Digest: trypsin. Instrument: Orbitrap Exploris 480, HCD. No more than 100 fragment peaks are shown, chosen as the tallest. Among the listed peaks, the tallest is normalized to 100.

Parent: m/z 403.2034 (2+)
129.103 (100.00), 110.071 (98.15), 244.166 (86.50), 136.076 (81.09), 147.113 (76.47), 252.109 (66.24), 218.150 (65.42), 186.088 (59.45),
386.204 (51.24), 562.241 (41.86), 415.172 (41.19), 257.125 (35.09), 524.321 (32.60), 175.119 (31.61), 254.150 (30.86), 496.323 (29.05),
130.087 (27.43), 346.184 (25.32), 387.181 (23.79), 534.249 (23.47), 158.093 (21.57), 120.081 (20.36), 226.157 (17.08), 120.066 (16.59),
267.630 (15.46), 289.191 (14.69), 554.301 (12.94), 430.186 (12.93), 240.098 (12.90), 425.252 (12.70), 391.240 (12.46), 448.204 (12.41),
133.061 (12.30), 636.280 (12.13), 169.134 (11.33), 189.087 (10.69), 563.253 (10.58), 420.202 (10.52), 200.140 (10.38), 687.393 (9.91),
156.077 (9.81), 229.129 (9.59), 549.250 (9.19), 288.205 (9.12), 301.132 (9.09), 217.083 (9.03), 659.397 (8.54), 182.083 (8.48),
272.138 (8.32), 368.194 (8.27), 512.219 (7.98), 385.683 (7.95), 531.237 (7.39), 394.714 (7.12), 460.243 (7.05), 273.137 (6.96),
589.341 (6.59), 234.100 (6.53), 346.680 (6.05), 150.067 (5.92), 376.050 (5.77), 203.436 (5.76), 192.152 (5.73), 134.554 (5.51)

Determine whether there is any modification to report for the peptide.
No, there is none to report.

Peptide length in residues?
It contains 7 residues.

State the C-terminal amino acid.
The residue is lysine (K).

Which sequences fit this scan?
#1 GGHYFPK | very high

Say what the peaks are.
m/z 129.103: y1-H2O
m/z 110.071: immonium H
m/z 244.166: y2
m/z 136.076: immonium Y
m/z 147.113: y1
m/z 252.109: b3
m/z 562.241: b5
m/z 415.172: b4
m/z 130.087: y1-NH3
m/z 346.184: y5^2
m/z 387.181: a4
m/z 534.249: a5
m/z 120.081: immonium F
m/z 226.157: y2-H2O
m/z 554.301: y4
m/z 391.240: y3
m/z 301.132: internal HY
m/z 273.137: internal HY-CO
m/z 234.100: b3-H2O

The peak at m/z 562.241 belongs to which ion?
The signal at m/z 562.241 is annotated b5: the first 5 residues (GGHYF), charge 1+.

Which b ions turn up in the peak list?
b3, b4 and b5.

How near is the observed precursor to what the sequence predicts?
Calculated m/z 403.2032 implies an error of +0.5 ppm.

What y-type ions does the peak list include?
y1, y2, y3, y4 and y5.